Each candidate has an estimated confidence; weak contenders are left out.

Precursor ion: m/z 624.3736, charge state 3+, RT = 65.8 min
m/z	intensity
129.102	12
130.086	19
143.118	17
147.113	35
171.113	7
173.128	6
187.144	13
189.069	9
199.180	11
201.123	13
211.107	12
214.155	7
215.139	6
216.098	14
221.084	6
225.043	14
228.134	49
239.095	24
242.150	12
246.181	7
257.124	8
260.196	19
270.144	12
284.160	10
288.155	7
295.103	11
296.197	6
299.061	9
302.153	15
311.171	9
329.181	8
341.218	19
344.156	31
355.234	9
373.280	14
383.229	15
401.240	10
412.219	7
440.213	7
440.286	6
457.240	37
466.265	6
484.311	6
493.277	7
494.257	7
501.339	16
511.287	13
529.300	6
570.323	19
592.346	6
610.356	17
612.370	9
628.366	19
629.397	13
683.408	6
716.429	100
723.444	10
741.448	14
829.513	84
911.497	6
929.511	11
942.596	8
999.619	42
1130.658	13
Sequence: VQLSTVLMGIISQQLIK
Match confidence: very high
Other possibilities: none in contention
Mods: none | Molecular formula: C84H151N21O24S | Calculated monoisotopic mass: 1870.0962 Da | Backbone bonds with an ion: 14 of 16 | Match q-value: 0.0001 | From protein: Twitching motility protein (Cthe_1106, A3DEF9) | Protein positions: 254-270 | Species: Acetivibrio thermocellus | Order taken from the database: V1-Q2, S4-T5
Matched peaks: y1-H2O+ = 129.10 | y1-NH3+ = 130.09 | int. GI-CO = 143.12 | y1+ = 147.11 | int. GI = 171.11 | int. LS-CO = 173.13 | y3++ = 187.14 | int. MG = 189.07 | int. LS = 201.12 | b2-NH3+ = 211.11 | int. QL-CO = 214.16 | int. SQ = 216.10 | b2+ = 228.13 | int. QL = 242.15 | int. QQ = 257.12 | y2+ = 260.20 | int. STV-H2O = 270.14 | int. STV = 288.16 | int. LMG = 302.15 | int. QLS-H2O = 311.17 | int. QLS = 329.18 | b3+ = 341.22 | int. SQQ = 344.16 | int. QLI = 355.23 | y3+ = 373.28 | int. LSTV = 401.24 | int. ISQQ = 457.24 | y4-NH3+ = 484.31 | y4+ = 501.34 | b5-H2O+ = 511.29 | b5+ = 529.30 | b6-H2O+ = 610.36 | y5-NH3+ = 612.37 | b6+ = 628.37 | y5+ = 629.40 | y6+ = 716.43 | b7-H2O+ = 723.44 | b7+ = 741.45 | y7+ = 829.51 | b9-H2O+ = 911.50 | b9+ = 929.51 | y8+ = 942.60 | y9+ = 999.62 | y10+ = 1130.66

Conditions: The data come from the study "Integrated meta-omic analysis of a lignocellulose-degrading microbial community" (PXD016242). Recorded for this sample: organism: SEM1b microbial consortium (Ruminiclostridium thermocellum, Coprothermobacter proteolyticus, Methanothermobacter thermautotrophicus and others); material: cells from culture; medium: spruce cellulose medium; time: 13 h. Proteins were proteolysed with trypsin. Recorded with HCD fragmentation (instrument: Q Exactive).